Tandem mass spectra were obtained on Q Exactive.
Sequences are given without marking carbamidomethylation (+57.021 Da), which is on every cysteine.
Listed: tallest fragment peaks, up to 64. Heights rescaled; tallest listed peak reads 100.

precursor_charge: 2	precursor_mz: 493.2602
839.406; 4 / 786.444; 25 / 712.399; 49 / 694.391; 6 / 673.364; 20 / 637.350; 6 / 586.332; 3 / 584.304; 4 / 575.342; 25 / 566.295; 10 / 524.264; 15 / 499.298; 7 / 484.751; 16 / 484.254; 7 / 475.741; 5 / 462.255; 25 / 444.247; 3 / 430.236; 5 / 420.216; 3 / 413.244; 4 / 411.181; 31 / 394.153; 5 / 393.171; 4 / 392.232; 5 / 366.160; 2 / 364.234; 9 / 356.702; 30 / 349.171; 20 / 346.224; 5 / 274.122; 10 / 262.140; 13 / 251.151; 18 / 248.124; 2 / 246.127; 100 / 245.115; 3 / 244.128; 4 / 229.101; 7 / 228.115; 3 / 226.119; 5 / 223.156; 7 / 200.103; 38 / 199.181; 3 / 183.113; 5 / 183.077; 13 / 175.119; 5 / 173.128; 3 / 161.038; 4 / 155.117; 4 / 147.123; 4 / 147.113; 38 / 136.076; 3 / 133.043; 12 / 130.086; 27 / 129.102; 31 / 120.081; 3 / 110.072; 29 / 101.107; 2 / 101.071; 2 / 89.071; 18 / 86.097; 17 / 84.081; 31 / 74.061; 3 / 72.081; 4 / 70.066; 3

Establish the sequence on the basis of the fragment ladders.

The uncharged mass of the precursor at m/z 493.2602 (2+) is 984.506 Da.

y series, C-terminal residue first, counted from water plus a proton (19.018):
y1 147.113: +128.095 = K
y2 262.140: +115.027 = D
y3 349.171: +87.031 = S
y4 462.255: +113.084 = L/I
y5 575.342: +113.087 = L/I
y6 712.399: +137.057 = H
The whole peptide (MH+) lies 273.11 above the last y ion, matching a gap (could be C(+57.02) + L/I, or S + W, in either order)

From a start of one proton (1.007), the b ions read from the N-terminal end:
b2 274.122: +273.115 = a gap (could be C(+57.02) + L/I, or S + W, in either order)
b3 411.181: +137.059 = H
b4 524.264: +113.083 = L/I
b5 637.350: +113.086 = L/I
b7 839.406: +202.056 = a gap (could be D + S, in either order)
Taking water and the last b ion from MH+ leaves 128.10 = K

These singly charged ions give only part of the sequence: (273.115 Da)HLLSDK. Read L as L or I.

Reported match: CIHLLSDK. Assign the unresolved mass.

- C[+57.0215]I: calculated 273.115, observed 273.115
Peptide mass: 984.506 Da (calculated).

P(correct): 99%
Peaks accounted for: 147.11 y1, 262.14 y2, 349.17 y3, 462.26 y4, 575.34 y5, 712.40 y6, 356.70 y6 2+, 413.24 y7 2+, 274.12 b2, 411.18 b3, 524.26 b4, 637.35 b5, 839.41 b7, 129.10 y1-H2O, 130.09 y1-NH3, 244.13 y2-H2O, 245.12 y2-NH3, 444.25 y4-H2O, 694.39 y6-H2O, 393.17 b3-H2O, 133.04 a1, 246.13 a2, 484.25 precursor-H2O 2+, 484.75 precursor-NH3 2+, 223.16 int. IH-CO, 251.15 int. IH, 364.23 int. IHL, 84.08 imm. K-NH3, 86.10 imm. L/I, 101.11 imm. K, 110.07 imm. H